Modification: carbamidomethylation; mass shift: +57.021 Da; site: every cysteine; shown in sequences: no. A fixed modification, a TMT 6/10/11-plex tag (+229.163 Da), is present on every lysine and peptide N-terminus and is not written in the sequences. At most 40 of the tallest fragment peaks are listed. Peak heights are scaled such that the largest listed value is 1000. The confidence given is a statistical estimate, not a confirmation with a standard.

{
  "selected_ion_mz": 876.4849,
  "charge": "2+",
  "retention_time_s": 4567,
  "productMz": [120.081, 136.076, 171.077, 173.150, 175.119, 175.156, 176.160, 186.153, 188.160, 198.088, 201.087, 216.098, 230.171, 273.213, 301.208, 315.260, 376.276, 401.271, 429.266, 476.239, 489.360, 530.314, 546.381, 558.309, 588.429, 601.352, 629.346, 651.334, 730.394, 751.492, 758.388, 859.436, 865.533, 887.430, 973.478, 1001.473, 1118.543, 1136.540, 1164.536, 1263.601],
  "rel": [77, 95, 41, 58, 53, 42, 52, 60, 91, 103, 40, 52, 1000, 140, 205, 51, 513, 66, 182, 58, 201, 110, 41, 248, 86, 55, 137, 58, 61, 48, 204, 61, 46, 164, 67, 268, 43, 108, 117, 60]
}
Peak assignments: y1 +K 376.276, y2 +I 489.360, y3 +V 588.429, y4 +Y 751.492, y5 +N 865.533, b1 +A 301.208, b2 +Q 429.266, b3 +E 558.309, b4 +A 629.346, b5 +E 758.388, b6 +E 887.430, b7 +N 1001.473, b8 +Y 1164.536, b9 +V 1263.601, a1 273.213, a2 401.271, a3 530.314, a4 601.352, a5 730.394, a6 859.436, a7 973.478, a8 1136.540, int EA 201.087, immonium Y 136.076, intact tag 230.171
Candidates, best first:
1. AQEAEENYVIK, probability 0.99
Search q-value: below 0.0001 | From protein: Ecotropic viral integration site 5 like (Evi5l, H3BKQ3)

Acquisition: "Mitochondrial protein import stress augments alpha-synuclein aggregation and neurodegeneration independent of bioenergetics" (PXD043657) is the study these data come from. Biological source: Mus musculus. Sample conditions: material: spinal cord, Triton X-100 insoluble fraction; extract: 0.5% Triton X-100 insoluble fraction. The sample was digested using trypsin. Acquisition was done on Orbitrap Fusion Lumos.